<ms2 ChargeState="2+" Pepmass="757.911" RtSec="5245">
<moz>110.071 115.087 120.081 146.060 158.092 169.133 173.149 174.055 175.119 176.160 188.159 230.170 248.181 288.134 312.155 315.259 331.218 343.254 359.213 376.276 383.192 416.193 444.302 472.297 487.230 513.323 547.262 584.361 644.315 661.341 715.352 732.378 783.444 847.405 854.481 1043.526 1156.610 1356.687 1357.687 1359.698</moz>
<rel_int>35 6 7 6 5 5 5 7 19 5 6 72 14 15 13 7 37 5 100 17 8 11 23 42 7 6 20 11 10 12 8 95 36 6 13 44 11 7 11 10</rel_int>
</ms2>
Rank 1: [TMT6plex]-EIPVDAPW[Trp->Kynurenin]QAR
Match confidence: probable, 85%
Other possibilities: n/a
Molecular formula: C65[13C]4H108N17[15N]O20; Monoisotopic mass: 1513.8092 Da; Intensity explained: 78%; Backbone bonds with an ion: 6 of 10; Protein: Amine oxidase [flavin-containing] A (Maoa, Q64133); Measured neutral mass: 1513.807 Da
Assignments: 359.21 is b1, 732.38 is y6, 230.17 is intact tag, 1043.53 is y9, 472.30 is b2, 331.22 is a1, 783.44 is b5, 444.30 is a2, 547.26 is y4-17, 175.12 is y1, 288.13 is int PW[Trp->Kynurenin], 854.48 is b6, 312.16 is int PVD, 661.34 is y5, 1156.61 is y10, 416.19 is int PW[Trp->Kynurenin]Q, 644.32 is y5-17, 383.19 is int PVDA, 715.35 is y6-17, 487.23 is int APW[Trp->Kynurenin]Q, 847.41 is y7, 158.09 is y1-17

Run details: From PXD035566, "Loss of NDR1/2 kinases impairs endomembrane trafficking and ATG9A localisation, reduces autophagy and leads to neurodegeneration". Organism: Mus musculus. Sample details: strain: C57BL/6J background; material: hippocampus; time: postnatal day 20; extract: total proteome (phospho-enrichment flow-through), high-pH reversed-phase fraction; tmt mix: 5 control and 5 Ndr1/2 double knockout hippocampi; fraction: high-pH fraction 4. Proteins were proteolysed with trypsin. Spectra were acquired by HCD fragmentation; the instrument was Orbitrap Eclipse.